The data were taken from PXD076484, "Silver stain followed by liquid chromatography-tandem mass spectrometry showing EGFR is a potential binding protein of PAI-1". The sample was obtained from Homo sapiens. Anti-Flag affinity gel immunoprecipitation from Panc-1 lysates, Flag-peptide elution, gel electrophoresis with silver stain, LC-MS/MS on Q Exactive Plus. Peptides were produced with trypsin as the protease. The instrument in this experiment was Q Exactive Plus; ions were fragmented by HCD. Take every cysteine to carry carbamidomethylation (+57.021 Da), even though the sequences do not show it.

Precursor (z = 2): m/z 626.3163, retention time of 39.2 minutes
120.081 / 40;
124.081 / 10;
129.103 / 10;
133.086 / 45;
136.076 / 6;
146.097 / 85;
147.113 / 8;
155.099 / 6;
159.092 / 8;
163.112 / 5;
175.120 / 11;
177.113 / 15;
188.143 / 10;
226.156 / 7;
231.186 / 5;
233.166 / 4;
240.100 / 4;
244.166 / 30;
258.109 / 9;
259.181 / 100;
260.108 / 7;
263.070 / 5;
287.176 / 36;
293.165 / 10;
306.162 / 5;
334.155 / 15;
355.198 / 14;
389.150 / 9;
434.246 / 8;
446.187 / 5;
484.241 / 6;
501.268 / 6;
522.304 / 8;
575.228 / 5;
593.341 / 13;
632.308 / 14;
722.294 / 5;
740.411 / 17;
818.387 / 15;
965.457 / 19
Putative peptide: (+26.02)-LFFWMQEPK
How sure: 85%
Modified residues: an acetaldehyde adduct on the N-terminus
Calculated monoisotopic mass: 1250.6158 Da
Precursor error: +1.8 ppm
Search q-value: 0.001
Protein: Proteasomal ubiquitin receptor ADRM1 (ADRM1, Q16186)
Species: Homo sapiens
Measured neutral mass: 1250.618 Da
Stretches of unproven order: L1-F2, Q6-E7
Assignments:
  120.081 F immonium
  129.103 y1-H2O
  147.113 y1
  159.092 W immonium
  226.156 y2-H2O
  240.100 int(QE-H2O)
  244.166 y2
  258.109 int(QE)
  259.181 a2
  260.108 int(MQ)
  287.176 b2
  306.162 int(FW-CO)
  334.155 int(FW)
  355.198 y3-H2O
  389.150 int(MQE)
  434.246 b3
  446.187 int(WMQ)
  484.241 y4-NH3
  501.268 y4
  575.228 int(WMQE)
  632.308 y5
  818.387 y6
  965.457 y7